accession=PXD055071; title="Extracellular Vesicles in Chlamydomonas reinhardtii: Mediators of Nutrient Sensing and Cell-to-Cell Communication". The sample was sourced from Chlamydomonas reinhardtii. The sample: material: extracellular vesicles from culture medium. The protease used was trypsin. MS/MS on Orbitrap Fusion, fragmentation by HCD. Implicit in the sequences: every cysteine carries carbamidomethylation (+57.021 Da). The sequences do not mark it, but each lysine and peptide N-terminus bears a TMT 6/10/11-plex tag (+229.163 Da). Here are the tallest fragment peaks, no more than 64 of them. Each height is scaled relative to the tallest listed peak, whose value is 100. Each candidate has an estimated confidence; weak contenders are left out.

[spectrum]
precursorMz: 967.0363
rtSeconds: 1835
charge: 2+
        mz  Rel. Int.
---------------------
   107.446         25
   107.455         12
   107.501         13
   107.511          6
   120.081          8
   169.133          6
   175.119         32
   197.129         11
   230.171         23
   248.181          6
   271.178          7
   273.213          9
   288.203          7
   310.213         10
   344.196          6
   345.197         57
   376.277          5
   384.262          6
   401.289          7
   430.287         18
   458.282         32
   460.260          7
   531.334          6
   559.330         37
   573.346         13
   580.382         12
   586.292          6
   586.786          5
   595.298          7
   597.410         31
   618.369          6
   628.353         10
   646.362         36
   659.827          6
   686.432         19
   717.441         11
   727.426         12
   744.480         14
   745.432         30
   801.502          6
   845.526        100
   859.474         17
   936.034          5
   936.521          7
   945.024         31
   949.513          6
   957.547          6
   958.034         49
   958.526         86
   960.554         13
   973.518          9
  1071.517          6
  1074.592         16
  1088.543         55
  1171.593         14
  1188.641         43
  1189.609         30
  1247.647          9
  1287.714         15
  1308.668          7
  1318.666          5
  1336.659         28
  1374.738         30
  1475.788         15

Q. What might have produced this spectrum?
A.
- DLTSVNNDTFPVIIR (0.99)

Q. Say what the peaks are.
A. 845.526 -> y7, 958.526 -> p-NH3++, 345.197 -> b1, 1088.543 -> b8, 958.034 -> p-H2O++, 1188.641 -> y10, 559.330 -> b3, 646.362 -> b4, 175.119 -> y1, 458.282 -> b2, 597.410 -> y5, 745.432 -> b5, 1374.738 -> y12, 1336.659 -> b10, 230.171 -> tag ion, 430.287 -> a2, 859.474 -> b6, 1074.592 -> y9, 1287.714 -> y11, 1475.788 -> y13, 744.480 -> y6, 960.554 -> y8, 580.382 -> y5-NH3, 727.426 -> b5-H2O, 197.129 -> PV internal, 310.213 -> PVI internal, 628.353 -> b4-H2O, 973.518 -> b7, 120.081 -> imm F, 1308.668 -> a10, 288.203 -> y2, 401.289 -> y3, 271.178 -> y2-NH3, 618.369 -> a4, 384.262 -> y3-NH3, 531.334 -> a3, 169.133 -> PV-CO internal, 344.196 -> FPV internal, 1071.517 -> b8-NH3

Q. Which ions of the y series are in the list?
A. y1, y2, y3, y5, y6, y7, y8, y9, y10, y11, y12 and y13.

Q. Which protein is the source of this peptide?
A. RING-type E3 ubiquitin transferase (CHLRE_03g173900v5, A8IE95), residues 199 to 213.

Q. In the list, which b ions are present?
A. b1, b2, b3, b4, b5, b6, b7, b8 and b10.